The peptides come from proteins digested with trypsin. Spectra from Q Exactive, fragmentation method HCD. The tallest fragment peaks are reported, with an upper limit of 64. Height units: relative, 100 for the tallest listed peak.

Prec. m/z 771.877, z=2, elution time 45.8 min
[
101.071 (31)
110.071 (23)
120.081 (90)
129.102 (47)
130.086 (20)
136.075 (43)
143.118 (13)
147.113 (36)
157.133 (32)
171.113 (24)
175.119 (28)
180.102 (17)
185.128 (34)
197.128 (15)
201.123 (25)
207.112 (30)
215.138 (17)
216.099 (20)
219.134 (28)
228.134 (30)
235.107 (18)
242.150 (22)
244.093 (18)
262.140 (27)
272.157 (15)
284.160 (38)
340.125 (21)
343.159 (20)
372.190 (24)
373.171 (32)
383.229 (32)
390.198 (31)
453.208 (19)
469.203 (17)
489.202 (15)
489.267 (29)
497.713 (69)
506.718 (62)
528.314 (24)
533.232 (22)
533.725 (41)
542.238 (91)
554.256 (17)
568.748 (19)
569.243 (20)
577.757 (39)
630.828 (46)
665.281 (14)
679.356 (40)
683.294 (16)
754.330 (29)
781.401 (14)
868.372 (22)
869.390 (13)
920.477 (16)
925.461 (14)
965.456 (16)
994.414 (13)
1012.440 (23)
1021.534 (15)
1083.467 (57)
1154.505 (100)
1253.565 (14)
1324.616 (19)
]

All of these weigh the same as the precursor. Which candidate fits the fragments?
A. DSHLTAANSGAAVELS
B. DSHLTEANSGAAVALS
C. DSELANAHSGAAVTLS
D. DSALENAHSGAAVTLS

Option B.

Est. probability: 0.99
Matched peaks:
* 110.071 = Imm-H
* 143.118 = int(AV-CO)
* 157.133 = int(AL-CO)
* 171.113 = int(AV)
* 185.128 = int(AL)
* 197.128 = int(LT-H2O)
* 201.123 = y2-H2O+
* 215.138 = int(LT)
* 216.099 = int(SGA)
* 219.134 = y2+
* 242.150 = int(AAV)
* 272.157 = y3-H2O+
* 340.125 = b3+
* 453.208 = b4+
* 469.203 = b9-H2O++
* 497.713 = b10-H2O++
* 506.718 = b10++
* 533.232 = b11-H2O++
* 533.725 = b11-NH3++
* 542.238 = b11++
* 554.256 = b5+
* 568.748 = b12-H2O++
* 569.243 = b12-NH3++
* 577.757 = b12++
* 665.281 = b6-H2O+
* 683.294 = b6+
* 754.330 = b7+
* 868.372 = b8+
* 994.414 = b10-H2O+
* 1012.440 = b10+
* 1083.467 = b11+
* 1154.505 = b12+
* 1253.565 = b13+
* 1324.616 = b14+